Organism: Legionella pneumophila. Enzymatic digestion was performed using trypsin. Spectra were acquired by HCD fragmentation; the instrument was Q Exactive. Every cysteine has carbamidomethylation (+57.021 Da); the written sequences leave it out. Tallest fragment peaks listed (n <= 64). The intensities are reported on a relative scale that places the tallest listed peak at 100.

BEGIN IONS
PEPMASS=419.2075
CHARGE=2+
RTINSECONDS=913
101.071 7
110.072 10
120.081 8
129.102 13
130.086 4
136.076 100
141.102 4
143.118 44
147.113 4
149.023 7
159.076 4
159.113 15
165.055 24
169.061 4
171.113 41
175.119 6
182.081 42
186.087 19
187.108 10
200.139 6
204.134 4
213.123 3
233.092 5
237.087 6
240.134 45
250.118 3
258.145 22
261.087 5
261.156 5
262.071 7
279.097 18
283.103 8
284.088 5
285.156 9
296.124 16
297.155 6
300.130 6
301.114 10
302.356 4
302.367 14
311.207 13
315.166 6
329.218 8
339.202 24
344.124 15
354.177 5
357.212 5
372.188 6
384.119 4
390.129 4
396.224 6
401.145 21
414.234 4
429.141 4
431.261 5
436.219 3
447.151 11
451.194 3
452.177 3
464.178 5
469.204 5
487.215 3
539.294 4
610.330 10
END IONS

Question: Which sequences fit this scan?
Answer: VASVGQNY
Reliability: confident

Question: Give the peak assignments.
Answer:
101.071,imm Q
136.076,imm Y
143.118,a2
159.076,internal-AS
159.113,internal-SV-CO
171.113,b2
182.081,y1
186.087,internal-GQ
187.108,internal-SV
240.134,b3-H2O
258.145,b3
279.097,y2-NH3
285.156,internal-VGQ
296.124,y2
300.130,internal-GQN
315.166,internal-ASVG
329.218,a4
339.202,b4-H2O
357.212,b4
372.188,internal-SVGQ
396.224,b5-H2O
414.234,b5
464.178,y4-NH3

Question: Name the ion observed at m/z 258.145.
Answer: m/z 258.145 represents b3, namely the first 3 residues (VAS), charge 1+.

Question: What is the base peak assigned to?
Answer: Peak at m/z 136.076, assigned imm Y: the immonium ion of tyrosine.

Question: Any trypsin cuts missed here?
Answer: No site was missed.

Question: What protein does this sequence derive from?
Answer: LphA (DotK) (lphA, O53086), residues 67 to 74; the same sequence is also encoded elsewhere (other genes: 3).